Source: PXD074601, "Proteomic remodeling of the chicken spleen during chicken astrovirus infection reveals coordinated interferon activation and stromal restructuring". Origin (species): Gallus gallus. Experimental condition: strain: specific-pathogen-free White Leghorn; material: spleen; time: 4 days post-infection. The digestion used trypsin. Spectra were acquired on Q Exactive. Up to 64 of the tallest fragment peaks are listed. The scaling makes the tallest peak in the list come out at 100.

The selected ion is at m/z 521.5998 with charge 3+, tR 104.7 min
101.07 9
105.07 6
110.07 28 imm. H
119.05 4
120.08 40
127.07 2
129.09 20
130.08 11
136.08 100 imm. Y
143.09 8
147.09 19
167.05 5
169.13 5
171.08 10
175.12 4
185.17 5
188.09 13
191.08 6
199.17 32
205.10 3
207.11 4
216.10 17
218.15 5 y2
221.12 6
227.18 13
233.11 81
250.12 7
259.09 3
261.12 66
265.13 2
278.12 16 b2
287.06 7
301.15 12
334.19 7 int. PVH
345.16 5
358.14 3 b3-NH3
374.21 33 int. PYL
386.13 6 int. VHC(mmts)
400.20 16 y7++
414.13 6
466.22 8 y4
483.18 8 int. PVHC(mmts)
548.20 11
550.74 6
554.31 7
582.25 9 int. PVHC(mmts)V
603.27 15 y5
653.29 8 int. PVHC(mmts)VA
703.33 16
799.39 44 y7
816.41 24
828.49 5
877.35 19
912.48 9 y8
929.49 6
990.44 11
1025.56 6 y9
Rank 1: YNPYLIPVHC(mmts)VAK
Estimated probability: 99%
Could also be: none
PTMs: methylthio (MMTS) blocking on C10; Formula: C73H111N17O17S2; Calculated monoisotopic mass: 1561.7785 Da; Precursor mass error: -0.6 ppm; Intensity explained: 37%; Backbone bonds with an ion: 7 of 12; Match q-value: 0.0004; Observed mass: 1561.778 Da